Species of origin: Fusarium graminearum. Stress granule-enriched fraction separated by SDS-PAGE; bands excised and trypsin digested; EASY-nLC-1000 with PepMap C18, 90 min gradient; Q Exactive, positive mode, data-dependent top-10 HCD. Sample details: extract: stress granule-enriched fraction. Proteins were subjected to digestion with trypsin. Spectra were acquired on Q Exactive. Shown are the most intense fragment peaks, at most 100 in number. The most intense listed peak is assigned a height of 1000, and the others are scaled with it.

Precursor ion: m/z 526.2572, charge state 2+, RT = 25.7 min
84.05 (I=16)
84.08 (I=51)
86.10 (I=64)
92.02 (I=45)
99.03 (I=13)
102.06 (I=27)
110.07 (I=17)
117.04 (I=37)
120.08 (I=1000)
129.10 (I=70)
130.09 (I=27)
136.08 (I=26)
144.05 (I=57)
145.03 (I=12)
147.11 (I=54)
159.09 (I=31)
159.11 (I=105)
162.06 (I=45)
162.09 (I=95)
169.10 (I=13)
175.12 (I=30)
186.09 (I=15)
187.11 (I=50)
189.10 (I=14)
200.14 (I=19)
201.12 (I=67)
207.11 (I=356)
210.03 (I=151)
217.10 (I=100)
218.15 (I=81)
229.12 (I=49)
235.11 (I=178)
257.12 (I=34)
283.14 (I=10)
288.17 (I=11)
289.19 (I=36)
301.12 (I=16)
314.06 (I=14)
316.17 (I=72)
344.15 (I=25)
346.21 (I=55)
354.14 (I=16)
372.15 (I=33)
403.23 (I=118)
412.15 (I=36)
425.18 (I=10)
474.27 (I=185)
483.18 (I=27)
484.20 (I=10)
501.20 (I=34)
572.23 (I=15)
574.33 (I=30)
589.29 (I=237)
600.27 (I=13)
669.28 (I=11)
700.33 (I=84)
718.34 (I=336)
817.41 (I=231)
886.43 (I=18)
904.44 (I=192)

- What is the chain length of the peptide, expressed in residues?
  The peptide has 11 residues.

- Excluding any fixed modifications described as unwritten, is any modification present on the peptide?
  The answer is no.

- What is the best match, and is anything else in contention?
  FSVEDAGGAAK 0.99

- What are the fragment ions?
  {"imm(E-H2O)": 84.05, "imm(K-NH3)": 84.08, "imm(E)": 102.06, "imm(F)": 120.08, "y1-H2O": 129.10, "y1-NH3": 130.09, "y1": 147.11, "int(SV-CO)": 159.11, "int(SV-H2O)": 169.10, "int(AGG)": 186.09, "int(SV)": 187.11, "y2-H2O": 200.14, "y2-NH3": 201.12, "a2": 207.11, "b2-H2O": 217.10, "y2": 218.15, "int(VE)": 229.12, "b2": 235.11, "int(AGGA)": 257.12, "y3": 289.19, "int(DAGG)": 301.12, "b3-H2O": 316.17, "y4": 346.21, "y5": 403.23, "y6": 474.27, "y7": 589.29, "y8-H2O": 700.33, "y8": 718.34, "y9": 817.41, "y10-H2O": 886.43, "y10": 904.44}

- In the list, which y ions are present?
  y1, y2, y3, y4, y5, y6, y7, y8, y9 and y10.

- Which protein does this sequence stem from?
  Acetyltransferase component of pyruvate dehydrogenase complex (FUG_LOCUS416559, A0A2H3GBH7, Gibberella zeae), residues 124 to 134.